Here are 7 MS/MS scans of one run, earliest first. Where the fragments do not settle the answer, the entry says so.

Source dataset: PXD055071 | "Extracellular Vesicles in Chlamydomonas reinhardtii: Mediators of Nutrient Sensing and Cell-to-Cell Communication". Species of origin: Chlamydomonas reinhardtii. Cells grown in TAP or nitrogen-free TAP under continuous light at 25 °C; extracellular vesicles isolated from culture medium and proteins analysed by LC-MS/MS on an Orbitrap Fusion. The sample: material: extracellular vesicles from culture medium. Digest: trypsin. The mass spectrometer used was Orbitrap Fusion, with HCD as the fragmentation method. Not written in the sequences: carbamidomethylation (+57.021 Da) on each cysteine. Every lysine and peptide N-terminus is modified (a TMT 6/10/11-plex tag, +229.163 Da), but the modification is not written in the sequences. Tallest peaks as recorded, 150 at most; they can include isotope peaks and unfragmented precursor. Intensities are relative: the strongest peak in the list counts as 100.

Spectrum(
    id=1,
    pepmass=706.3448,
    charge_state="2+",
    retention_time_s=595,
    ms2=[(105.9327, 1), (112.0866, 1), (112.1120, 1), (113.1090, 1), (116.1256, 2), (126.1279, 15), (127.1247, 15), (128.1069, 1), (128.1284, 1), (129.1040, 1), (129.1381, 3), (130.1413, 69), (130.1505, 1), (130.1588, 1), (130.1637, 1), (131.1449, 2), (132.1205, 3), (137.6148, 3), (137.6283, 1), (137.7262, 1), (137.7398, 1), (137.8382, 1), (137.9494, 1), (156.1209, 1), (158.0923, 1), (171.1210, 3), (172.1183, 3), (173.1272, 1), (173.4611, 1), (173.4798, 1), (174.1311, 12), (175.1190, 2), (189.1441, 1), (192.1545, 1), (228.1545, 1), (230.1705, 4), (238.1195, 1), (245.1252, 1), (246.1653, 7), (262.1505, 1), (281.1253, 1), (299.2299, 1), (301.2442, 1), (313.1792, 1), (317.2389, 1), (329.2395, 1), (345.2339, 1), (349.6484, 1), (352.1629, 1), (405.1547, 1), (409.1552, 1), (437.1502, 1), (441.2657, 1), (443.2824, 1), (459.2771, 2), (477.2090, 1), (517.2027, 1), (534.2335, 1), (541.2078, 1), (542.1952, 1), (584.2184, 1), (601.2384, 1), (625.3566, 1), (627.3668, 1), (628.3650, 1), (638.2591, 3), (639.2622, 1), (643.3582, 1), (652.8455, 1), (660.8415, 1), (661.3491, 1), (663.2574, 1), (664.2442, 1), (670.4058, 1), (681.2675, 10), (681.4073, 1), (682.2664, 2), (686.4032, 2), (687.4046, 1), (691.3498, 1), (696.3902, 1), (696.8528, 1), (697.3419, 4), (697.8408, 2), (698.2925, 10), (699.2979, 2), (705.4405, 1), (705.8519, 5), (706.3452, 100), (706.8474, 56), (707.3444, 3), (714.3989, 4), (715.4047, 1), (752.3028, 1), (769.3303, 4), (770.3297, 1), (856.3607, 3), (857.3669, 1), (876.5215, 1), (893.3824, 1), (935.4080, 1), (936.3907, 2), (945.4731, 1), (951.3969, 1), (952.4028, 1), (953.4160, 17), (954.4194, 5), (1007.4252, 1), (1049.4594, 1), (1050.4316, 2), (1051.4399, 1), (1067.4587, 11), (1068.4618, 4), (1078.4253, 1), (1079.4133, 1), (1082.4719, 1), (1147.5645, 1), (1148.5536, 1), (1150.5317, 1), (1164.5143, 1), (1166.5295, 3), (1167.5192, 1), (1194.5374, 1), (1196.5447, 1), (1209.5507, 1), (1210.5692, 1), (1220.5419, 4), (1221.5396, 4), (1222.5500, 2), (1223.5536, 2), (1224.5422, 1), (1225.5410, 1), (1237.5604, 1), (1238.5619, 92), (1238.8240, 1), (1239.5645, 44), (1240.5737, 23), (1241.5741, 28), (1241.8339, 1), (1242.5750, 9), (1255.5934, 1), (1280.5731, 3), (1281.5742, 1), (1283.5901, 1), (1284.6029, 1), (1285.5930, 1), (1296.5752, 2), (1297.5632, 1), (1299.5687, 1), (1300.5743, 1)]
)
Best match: no reliable match

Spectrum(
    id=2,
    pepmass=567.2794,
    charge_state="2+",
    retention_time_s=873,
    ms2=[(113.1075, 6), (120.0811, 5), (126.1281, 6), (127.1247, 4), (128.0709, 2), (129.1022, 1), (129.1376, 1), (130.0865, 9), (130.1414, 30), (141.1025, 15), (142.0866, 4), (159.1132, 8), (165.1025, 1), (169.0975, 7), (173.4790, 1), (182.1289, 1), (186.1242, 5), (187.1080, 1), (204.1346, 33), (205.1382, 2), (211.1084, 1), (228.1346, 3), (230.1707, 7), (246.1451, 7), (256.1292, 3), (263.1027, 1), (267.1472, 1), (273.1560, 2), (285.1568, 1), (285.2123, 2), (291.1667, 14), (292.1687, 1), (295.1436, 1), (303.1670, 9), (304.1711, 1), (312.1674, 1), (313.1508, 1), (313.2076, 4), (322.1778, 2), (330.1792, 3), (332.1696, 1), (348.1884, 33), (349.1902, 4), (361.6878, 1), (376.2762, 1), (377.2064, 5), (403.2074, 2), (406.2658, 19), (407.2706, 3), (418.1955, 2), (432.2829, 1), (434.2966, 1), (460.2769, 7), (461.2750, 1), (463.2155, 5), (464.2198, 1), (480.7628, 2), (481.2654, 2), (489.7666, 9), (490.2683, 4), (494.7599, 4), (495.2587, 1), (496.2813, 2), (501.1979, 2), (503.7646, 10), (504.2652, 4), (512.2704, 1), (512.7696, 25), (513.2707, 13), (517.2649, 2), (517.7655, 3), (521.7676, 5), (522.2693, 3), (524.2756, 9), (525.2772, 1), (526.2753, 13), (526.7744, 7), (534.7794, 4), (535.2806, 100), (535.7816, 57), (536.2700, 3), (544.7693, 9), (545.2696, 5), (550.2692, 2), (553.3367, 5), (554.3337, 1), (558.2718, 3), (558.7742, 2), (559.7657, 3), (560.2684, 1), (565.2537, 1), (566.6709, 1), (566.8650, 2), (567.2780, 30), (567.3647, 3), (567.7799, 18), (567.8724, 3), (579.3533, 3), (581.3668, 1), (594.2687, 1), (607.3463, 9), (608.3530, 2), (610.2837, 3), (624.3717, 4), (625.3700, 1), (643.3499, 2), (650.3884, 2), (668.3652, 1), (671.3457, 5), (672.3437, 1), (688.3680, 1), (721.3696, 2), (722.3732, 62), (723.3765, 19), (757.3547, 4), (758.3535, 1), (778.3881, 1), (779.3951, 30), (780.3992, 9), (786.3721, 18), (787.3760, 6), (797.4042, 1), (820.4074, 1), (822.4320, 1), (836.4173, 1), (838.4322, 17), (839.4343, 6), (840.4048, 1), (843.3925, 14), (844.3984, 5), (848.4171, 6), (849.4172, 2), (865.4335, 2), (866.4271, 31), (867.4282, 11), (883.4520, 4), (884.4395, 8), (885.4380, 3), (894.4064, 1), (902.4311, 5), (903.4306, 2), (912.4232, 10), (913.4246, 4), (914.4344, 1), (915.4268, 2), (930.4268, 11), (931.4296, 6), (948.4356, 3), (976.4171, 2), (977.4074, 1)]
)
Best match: no confident match

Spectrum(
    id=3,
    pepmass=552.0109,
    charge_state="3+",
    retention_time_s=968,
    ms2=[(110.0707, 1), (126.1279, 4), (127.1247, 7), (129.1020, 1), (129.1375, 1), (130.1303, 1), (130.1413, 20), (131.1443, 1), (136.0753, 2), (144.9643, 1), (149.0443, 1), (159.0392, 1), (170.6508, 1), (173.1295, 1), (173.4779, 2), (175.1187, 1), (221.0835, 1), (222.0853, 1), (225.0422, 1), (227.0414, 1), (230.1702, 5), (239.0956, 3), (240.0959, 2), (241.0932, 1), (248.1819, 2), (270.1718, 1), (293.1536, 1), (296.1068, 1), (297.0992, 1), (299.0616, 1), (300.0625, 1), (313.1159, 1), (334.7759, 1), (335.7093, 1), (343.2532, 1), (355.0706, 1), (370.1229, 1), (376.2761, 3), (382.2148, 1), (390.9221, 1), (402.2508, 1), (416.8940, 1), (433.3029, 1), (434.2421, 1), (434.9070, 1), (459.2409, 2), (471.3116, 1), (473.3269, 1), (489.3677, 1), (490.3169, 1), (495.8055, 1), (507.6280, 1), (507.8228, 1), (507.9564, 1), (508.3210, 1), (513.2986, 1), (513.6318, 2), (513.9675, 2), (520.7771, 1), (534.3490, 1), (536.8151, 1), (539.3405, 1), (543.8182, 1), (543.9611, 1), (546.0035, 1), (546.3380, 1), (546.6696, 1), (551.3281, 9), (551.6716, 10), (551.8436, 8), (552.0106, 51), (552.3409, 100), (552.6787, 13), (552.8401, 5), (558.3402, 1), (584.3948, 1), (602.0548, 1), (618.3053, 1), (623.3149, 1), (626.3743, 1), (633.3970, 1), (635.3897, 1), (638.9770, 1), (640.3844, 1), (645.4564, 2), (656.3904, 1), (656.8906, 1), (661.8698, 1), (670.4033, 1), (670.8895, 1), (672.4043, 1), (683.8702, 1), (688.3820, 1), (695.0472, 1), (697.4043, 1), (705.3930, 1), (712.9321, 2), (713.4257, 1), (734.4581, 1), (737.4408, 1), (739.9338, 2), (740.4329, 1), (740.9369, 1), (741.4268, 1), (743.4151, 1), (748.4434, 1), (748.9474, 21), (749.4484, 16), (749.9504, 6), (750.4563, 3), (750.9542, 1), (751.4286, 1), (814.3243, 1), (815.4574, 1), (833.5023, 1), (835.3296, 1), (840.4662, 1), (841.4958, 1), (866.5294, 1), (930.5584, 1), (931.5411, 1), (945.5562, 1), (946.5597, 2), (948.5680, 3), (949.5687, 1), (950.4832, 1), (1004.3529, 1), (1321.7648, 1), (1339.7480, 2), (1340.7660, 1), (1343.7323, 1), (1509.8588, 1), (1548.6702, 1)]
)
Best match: LNKAETYK
Estimated probability: 60%
Competing matches: something else 40%
Assignments: 126.1279 reporter, 127.1247 reporter, 129.1375 reporter, 130.1303 reporter, 130.1413 reporter, 131.1443 reporter, 136.0753 imm. Y, 230.1702 whole tag, 270.1718 y2++, 343.2532 b1, 376.2761 y1, 507.8228 b5++, 508.3210 b5++ isotope, 539.3405 y2, 546.0035 p-H2O+++, 546.3380 p-NH3+++, 546.6696 p-NH3+++ isotope, 552.0106 p+++, 552.3409 p+++ isotope, 552.6787 p+++ 2nd isotope, 558.3402 b6++, 640.3844 y3, 656.3904 y7++, 656.8906 y7++ isotope, 751.4286 y4-H2O, 840.4662 y5

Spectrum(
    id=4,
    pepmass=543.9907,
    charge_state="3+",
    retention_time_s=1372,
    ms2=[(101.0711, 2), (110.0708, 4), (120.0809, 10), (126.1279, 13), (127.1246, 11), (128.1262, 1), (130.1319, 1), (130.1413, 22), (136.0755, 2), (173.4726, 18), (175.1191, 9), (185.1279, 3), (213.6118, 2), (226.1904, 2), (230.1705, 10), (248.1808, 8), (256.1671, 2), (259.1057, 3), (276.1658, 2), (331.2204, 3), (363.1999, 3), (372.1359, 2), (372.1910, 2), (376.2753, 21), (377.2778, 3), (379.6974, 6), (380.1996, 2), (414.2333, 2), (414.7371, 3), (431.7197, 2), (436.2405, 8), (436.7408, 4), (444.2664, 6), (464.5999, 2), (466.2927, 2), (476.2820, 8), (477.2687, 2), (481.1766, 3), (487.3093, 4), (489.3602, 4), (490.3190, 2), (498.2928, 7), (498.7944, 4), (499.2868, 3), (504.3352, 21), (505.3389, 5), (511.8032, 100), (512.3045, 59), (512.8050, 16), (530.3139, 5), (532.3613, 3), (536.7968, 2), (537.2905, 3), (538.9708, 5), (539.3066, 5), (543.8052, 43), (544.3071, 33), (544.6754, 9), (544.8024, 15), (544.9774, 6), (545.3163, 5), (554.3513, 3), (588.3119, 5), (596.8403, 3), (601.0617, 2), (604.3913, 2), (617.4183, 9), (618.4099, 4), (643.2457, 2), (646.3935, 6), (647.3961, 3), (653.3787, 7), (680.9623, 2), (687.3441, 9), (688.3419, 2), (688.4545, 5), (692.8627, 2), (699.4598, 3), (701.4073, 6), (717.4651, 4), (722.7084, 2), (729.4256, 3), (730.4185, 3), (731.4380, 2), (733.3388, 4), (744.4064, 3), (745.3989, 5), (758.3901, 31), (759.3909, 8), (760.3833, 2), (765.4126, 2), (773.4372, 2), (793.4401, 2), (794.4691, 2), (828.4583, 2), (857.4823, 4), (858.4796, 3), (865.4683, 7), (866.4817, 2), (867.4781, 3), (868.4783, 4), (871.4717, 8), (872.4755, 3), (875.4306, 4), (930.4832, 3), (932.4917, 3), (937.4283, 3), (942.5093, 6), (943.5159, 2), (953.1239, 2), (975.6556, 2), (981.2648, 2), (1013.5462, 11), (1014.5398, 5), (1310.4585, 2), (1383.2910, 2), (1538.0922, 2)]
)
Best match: QEAEALAAIQK
Estimated probability: 95%
Precursor mass error: -0.0 ppm
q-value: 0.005
Protein: ERD4-related membrane protein (CHLRE_08g360600v5, A0A2K3DGI6)
Protein positions: 846-856
Species: Chlamydomonas reinhardtii
Assignments: 101.0711 imm. Q, 126.1279 reporter, 127.1246 reporter, 128.1262 reporter, 130.1319 reporter, 130.1413 reporter, 230.1705 whole tag, 256.1671 internal-ALA, 376.2753 y1, 377.2778 y1 isotope, 487.3093 y2-NH3, 504.3352 y2, 505.3389 y2 isotope, 530.3139 a3, 617.4183 y3, 687.3441 b4, 688.3419 b4 isotope, 688.4545 y4, 758.3901 b5, 759.3909 b5 isotope, 871.4717 b6, 872.4755 b6 isotope, 942.5093 b7, 943.5159 b7 isotope, 1013.5462 b8

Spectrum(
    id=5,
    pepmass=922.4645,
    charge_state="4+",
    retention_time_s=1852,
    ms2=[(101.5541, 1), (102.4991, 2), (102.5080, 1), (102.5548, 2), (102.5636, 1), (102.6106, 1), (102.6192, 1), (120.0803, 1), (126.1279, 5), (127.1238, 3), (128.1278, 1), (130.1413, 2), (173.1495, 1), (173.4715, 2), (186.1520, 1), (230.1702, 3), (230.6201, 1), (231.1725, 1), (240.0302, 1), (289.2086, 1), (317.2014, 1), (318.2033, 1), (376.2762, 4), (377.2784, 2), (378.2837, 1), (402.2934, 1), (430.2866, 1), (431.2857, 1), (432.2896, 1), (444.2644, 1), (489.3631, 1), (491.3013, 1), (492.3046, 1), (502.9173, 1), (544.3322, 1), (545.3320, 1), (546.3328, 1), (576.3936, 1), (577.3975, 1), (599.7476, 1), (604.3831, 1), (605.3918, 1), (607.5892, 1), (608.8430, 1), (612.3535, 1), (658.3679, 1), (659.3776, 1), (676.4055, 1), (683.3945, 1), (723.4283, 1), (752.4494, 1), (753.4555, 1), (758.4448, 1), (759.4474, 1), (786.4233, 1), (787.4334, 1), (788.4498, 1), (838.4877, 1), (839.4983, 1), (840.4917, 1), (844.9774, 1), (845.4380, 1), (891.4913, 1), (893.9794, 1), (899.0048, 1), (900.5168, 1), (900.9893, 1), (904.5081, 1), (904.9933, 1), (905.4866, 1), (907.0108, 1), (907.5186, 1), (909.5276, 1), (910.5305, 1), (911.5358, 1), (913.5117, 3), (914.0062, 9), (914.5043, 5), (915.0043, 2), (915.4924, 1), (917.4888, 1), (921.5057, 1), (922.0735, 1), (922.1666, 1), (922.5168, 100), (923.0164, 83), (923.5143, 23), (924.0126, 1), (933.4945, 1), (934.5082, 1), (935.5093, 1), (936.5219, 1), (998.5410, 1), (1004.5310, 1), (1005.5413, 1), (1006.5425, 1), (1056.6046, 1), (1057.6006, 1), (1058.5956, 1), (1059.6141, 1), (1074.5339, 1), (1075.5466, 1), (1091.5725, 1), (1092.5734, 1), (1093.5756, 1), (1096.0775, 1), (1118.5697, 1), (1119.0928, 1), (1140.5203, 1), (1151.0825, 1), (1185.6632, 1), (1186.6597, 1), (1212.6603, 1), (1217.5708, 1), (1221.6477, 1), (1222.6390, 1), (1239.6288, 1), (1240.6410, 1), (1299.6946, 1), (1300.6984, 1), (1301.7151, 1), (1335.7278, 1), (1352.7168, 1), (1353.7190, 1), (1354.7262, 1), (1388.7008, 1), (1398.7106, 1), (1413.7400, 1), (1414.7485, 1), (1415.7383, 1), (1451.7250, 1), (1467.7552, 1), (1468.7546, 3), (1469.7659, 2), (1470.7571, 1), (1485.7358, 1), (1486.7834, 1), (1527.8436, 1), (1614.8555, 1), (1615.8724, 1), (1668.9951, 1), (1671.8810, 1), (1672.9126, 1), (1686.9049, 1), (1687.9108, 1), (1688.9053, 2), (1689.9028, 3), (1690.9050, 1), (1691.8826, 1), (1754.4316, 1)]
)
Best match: VDPAASLDFDGAPDKNFGADVDCGAM[+15.9949]SIK
Estimated probability: 90%
Precursor mass error: +2.1 ppm
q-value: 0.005
Protein: Pherophorin domain-containing protein (CHLRE_03g155300v5, A0A2K3DW03)
Protein positions: 616-644
Species: Chlamydomonas reinhardtii
Assignments: 120.0803 imm. F, 126.1279 reporter, 127.1238 reporter, 128.1278 reporter, 130.1413 reporter, 230.1702 whole tag, 231.1725 whole tag isotope, 376.2762 y1, 377.2784 y1 isotope, 378.2837 y1 2nd isotope, 444.2644 b2, 489.3631 y2, 576.3936 y3, 577.3975 y3 isotope, 612.3535 b4, 683.3945 b5, 723.4283 y4, 998.5410 b8, 1388.7008 b12, 1467.7552 b13-H2O, 1485.7358 b13
Likely interfering peptide: SLNNQFASFIDK (2+, m/z 921.51): 430.2866 b2, 491.3013 y2, 544.3322 b3, 838.4877 y5, 909.5276 y6, 1091.5725 b8

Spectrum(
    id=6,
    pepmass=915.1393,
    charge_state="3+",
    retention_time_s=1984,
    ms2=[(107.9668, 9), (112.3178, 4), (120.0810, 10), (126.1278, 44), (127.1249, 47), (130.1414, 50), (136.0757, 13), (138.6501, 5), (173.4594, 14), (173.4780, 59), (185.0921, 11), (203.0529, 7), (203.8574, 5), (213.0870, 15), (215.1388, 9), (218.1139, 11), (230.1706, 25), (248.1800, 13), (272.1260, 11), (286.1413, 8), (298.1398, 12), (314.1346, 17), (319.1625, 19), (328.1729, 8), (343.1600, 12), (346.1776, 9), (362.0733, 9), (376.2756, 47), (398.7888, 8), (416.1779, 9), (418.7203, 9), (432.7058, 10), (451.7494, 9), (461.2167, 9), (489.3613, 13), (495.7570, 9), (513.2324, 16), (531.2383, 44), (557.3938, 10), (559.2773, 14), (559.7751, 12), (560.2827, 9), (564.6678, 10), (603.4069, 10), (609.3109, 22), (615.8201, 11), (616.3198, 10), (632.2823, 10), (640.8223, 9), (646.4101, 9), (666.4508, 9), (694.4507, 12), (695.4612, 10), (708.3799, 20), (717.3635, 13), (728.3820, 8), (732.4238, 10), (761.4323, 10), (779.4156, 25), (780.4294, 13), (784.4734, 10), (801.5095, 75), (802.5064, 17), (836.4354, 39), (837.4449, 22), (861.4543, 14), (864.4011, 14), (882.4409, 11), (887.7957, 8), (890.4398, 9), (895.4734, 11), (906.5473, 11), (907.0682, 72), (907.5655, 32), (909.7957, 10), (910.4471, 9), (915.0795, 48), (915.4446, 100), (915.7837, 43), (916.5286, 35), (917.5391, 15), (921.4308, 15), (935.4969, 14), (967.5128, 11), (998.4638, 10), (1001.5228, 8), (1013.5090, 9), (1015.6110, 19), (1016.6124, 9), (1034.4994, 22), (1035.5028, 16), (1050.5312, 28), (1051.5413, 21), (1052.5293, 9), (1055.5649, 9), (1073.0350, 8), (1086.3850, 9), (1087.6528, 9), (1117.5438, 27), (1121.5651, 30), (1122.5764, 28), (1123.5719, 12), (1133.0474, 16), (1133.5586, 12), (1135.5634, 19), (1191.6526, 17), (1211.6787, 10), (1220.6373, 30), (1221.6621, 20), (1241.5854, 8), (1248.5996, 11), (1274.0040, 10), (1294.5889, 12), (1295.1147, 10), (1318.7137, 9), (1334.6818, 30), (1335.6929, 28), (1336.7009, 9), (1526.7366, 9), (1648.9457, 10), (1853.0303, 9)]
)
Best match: SDVGEM[+15.9949]GLTIYDMAVDPTNIK
Estimated probability: 98%
Precursor mass error: +3.6 ppm
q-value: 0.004
Protein: Pherophorin domain-containing protein (CHLRE_03g155300v5, A0A2K3DW03)
Protein positions: 129-149
Species: Chlamydomonas reinhardtii
Assignments: 126.1278 reporter, 127.1249 reporter, 130.1414 reporter, 136.0757 imm. Y, 230.1706 whole tag, 272.1260 internal-DVG, 286.1413 internal-VGE, 314.1346 internal-DPT, 376.2756 y1, 489.3613 y2, 603.4069 y3, 717.3635 b5, 784.4734 y5-NH3, 801.5095 y5, 802.5064 y5 isotope, 864.4011 b6, 921.4308 b7, 1015.6110 y7, 1016.6124 y7 isotope, 1034.4994 b8, 1035.5028 b8 isotope, 1117.5438 b9-H2O, 1135.5634 b9, 1526.7366 b12

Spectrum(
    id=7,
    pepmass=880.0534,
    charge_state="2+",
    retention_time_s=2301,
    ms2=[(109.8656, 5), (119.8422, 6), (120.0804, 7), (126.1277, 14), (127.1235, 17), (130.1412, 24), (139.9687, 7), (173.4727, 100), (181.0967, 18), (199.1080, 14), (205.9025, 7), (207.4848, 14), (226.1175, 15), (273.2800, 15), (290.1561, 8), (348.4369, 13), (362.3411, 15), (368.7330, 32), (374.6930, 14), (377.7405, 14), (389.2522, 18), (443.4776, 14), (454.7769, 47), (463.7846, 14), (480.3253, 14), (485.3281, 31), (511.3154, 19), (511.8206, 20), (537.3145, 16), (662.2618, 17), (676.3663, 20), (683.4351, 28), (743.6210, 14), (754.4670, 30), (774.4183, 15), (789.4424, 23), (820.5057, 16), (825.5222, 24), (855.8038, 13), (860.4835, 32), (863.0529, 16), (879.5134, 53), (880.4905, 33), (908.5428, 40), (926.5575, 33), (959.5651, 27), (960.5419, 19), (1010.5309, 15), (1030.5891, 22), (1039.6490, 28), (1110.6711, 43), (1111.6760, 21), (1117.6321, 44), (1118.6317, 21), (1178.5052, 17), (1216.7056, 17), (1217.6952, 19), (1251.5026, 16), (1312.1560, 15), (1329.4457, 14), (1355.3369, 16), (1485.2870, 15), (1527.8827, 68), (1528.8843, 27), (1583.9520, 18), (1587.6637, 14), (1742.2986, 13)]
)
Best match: no reliable match